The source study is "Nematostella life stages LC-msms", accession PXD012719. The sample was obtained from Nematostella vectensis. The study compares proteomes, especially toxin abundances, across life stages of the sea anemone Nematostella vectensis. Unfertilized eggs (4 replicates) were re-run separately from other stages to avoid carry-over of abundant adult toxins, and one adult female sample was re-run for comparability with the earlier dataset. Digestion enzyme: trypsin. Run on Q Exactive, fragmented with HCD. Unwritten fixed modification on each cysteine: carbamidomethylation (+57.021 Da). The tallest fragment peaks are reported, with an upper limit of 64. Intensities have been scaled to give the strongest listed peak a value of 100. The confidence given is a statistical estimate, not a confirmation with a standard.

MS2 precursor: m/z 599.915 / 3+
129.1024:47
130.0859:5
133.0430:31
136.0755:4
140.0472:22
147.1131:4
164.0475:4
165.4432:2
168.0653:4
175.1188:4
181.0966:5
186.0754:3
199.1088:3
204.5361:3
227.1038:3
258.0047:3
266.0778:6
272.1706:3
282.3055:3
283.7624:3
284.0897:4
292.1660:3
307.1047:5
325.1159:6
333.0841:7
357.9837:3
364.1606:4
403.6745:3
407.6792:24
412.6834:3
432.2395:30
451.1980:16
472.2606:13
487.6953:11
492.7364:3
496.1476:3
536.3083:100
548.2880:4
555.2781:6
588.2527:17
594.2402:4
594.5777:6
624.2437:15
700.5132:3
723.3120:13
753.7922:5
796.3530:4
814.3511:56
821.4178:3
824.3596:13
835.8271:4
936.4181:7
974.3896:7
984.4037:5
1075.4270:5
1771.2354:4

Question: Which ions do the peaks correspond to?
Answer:
- y1, 147.1131
- y3, 364.1606
- y4, 451.1980
- y5, 588.2527
- y7, 814.3511
- y7^2, 407.6792
- y8, 974.3896
- y8^2, 487.6953
- y9, 1075.4270
- y13^2, 753.7922
- b2, 292.1660
- b5, 624.2437
- b6, 723.3120
- b7, 824.3596
- b7^2, 412.6834
- y1-H2O, 129.1024
- y1-NH3, 130.0859
- b7-H2O^2, 403.6745
- prec-NH3^3, 594.2402
- int. CGD, 333.0841
- int. YCGD, 496.1476
- immonium C(cam), 133.0430
- immonium Y, 136.0755
- prec-NH3^3+i, 594.5777

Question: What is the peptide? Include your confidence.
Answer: KYCGDVTCPEHSGCK, very high

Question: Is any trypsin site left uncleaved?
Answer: Missed after K1; count 1.

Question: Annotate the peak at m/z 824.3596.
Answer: At m/z 824.3596: b7, corresponding to the first 7 residues (KYCGDVT), charge 1+.

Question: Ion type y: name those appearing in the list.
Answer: y1, y3, y4, y5, y7, y8, y9 and y13.